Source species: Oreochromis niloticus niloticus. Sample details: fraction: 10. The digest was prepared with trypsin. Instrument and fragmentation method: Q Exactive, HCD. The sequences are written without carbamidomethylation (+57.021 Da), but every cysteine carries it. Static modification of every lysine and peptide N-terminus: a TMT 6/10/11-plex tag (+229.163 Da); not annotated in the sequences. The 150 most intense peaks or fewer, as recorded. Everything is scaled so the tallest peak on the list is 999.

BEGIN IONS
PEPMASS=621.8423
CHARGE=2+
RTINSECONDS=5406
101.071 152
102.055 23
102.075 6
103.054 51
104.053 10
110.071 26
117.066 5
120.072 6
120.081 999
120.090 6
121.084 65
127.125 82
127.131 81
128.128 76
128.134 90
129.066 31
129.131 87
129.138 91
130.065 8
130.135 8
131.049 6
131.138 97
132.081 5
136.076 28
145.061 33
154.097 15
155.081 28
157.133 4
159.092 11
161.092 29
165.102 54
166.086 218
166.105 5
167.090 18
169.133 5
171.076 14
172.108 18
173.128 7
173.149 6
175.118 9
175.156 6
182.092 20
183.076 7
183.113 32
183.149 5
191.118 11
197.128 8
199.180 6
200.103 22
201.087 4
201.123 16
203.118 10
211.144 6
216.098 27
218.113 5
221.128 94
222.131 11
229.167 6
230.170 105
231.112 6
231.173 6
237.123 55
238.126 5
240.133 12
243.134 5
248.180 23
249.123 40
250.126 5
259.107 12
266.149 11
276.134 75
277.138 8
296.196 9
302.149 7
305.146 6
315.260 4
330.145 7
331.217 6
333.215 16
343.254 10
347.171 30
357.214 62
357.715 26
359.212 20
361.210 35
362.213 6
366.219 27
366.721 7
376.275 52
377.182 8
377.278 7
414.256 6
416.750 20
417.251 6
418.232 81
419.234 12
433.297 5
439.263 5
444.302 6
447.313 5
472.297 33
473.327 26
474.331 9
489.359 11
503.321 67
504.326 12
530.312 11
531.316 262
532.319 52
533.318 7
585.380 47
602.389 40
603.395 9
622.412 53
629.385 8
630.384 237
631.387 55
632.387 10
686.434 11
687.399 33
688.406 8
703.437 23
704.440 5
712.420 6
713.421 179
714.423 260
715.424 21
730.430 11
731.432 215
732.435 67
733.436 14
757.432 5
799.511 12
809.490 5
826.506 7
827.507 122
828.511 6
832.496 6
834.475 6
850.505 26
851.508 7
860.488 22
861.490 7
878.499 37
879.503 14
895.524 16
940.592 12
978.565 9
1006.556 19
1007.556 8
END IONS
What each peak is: 166.086 [y1 +F], 237.123 [y2 +A], 361.210 [b1 +M], 418.232 [b2 +G], 531.316 [b3 +L], 630.384 [b4 +V], 731.432 [b5 +T], 878.499 [b6 +F], 1006.556 [b7 +Q], 347.171 [y3-H2O], 713.421 [b5-H2O], 860.488 [b6-H2O], 333.215 [a1], 503.321 [a3], 602.389 [a4], 703.437 [a5], 850.505 [a6], 978.565 [a7], 172.108 [int(QA-CO)], 173.128 [int(VT-CO)], 183.113 [int(VT-H2O)], 200.103 [int(QA)], 201.123 [int(VT)], 221.128 [int(TF-CO)], 231.112 [int(TF-H2O)], 249.123 [int(TF)], 276.134 [int(FQ)], 377.182 [int(TFQ)], 101.071 [Q immonium], 104.053 [M immonium], 120.081 [F immonium], 230.170 [tag ion], 127.125 [reporter ion], 127.131 [reporter ion], 128.128 [reporter ion], 128.134 [reporter ion], 129.131 [reporter ion], 129.138 [reporter ion], 130.135 [reporter ion], 131.138 [reporter ion], 102.075 [Q immonium M+1], 121.084 [F immonium M+1], 167.090 [y1 M+1], 222.131 [int(TF-CO) M+1], 231.173 [tag ion M+1], 238.126 [y2 M+1], 250.126 [int(TF) M+1], 277.138 [int(FQ) M+1], 362.213 [b1 M+1], 419.234 [b2 M+1], 504.326 [a3 M+1], 532.319 [b3 M+1], 533.318 [b3 M+2], 603.395 [a4 M+1], 631.387 [b4 M+1], 632.387 [b4 M+2], 704.440 [a5 M+1], 732.435 [b5 M+1], 733.436 [b5 M+2], 851.508 [a6 M+1], 861.490 [b6-H2O M+1], 879.503 [b6 M+1], 1007.556 [b7 M+1]
Ranked matches:
#1 MGLVTFQAF - 0.99
PTMs: only the fixed ones | Intensity explained: 72% | Cleavages seen: 8 of 8 | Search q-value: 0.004 | Organism: Oreochromis niloticus | Peptide ends: one end was not made by the enzyme | Order not fixed by the main ion series: none